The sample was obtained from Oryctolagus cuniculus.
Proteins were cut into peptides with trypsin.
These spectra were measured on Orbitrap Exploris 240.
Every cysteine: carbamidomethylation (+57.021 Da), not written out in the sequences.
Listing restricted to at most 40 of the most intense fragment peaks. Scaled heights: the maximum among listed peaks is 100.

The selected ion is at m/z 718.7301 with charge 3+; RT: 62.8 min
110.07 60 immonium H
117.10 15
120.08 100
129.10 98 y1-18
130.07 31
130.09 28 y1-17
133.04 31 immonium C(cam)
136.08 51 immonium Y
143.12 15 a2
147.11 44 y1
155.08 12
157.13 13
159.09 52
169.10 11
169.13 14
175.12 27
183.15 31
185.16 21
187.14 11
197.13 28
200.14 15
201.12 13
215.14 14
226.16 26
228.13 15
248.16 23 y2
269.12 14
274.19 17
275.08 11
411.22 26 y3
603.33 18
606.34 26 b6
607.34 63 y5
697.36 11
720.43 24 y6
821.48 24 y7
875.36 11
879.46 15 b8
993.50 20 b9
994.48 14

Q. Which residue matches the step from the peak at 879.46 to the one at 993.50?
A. For a gap of 114.04, the match is asparagine (N), with residue mass 114.04.

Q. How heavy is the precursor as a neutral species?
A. Subtract 1.00728 from the m/z and multiply the result by 3: 2153.168 Da.

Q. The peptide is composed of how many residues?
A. Residue count: 19.

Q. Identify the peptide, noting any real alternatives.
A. {"GLVHQAICNLNITLPVYTK": 0.99}